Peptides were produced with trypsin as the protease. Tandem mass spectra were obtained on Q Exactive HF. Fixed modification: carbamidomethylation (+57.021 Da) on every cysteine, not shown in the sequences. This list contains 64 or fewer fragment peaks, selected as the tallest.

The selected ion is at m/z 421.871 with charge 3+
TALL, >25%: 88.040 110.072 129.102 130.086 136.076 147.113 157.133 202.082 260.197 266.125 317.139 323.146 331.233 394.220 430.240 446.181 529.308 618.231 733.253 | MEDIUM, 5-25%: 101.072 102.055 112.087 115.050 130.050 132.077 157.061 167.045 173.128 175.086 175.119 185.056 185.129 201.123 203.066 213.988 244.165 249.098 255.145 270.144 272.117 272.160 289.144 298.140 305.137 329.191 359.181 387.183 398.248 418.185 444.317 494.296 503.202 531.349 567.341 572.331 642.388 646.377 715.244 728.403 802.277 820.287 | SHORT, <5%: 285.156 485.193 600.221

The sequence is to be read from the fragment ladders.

Taking the precursor at m/z 421.871 with its charge of 3+, we get a neutral mass of 1262.591 Da.

In the y series, reading runs from the C-terminus and begins at water plus a proton (19.018):
y1 147.113: +128.095 = K
y2 260.197: +113.084 = L/I
y3 331.233: +71.036 = A
y4 444.317: +113.084 = L/I
y5 531.349: +87.032 = S
y6 646.377: +115.028 = D
MH+ minus the last y ion: 617.22 = a gap of unknown composition

b series, reading in from the N-terminus, initial value a proton (1.007):
b2 317.139: +316.132 = a gap consistent with C(+57.02) + R
b3 446.181: +129.042 = E
b4 503.202: +57.021 = G
b5 618.231: +115.029 = D
b6 733.253: +115.022 = D
b7 820.287: +87.034 = S

Putting the steps together: (316.132 Da)EGDDSLALK. This is not a full sequence. Read L as L or I.

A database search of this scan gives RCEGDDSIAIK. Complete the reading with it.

- RC(cam): calculated 316.132, observed 316.132
The peptide's calculated mass is 1262.593 Da.

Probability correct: 0.99
Peak labels: 88.040 = imm(D), 102.055 = imm(E), 112.087 = imm(R-NH3), 129.102 = y1-H2O, 130.086 = y1-NH3, 147.113 = y1, 260.197 = y2, 272.160 = internal SIA, 289.144 = a2, 317.139 = b2, 331.233 = y3, 418.185 = a3, 444.317 = y4, 446.181 = b3, 485.193 = b4-H2O, 503.202 = b4, 531.349 = y5, 600.221 = b5-H2O, 618.231 = b5, 646.377 = y6, 715.244 = b6-H2O, 733.253 = b6, 802.277 = b7-H2O, 820.287 = b7
Likely co-fragmented peptide: SNIVTGPR/2 at m/z 422.24, with 175.119 = y1, 202.082 = b2, 329.191 = y3, 430.240 = y4, 529.308 = y5, 642.388 = y6